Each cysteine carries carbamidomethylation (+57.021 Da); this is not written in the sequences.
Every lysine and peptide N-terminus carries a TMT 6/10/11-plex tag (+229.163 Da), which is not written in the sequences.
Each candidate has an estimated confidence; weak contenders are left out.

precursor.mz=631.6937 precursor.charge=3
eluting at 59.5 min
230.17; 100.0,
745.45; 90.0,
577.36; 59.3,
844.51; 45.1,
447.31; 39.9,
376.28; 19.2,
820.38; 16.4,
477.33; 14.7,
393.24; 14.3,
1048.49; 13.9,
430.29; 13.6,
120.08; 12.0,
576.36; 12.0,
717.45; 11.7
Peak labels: y1 +K = 376.28, y2 +A = 447.31, y3 +E = 576.36, b2 +VT = 430.29, b3 +F = 577.36, b5 +PA = 745.45, b6 +V = 844.51, a5 = 717.45, Imm-F = 120.08, tag ion = 230.17
ID: VTFPAVIESGSEAK (firm, 99%)
Intensity explained: 87% | Neutral mass: 1892.059 Da | Peptide ends: one end was not made by the enzyme | Stretches of unproven order: V1-T2, P4-A5, I7-S11

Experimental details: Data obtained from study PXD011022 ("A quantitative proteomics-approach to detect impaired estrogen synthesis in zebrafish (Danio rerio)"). Organism: Danio rerio. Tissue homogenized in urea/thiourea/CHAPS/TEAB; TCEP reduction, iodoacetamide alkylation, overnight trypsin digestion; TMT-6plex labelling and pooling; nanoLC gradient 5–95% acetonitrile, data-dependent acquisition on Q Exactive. Recorded for this sample: material: liver; time: 21 days exposure. The proteins had been digested by trypsin. MS/MS acquired on Q Exactive.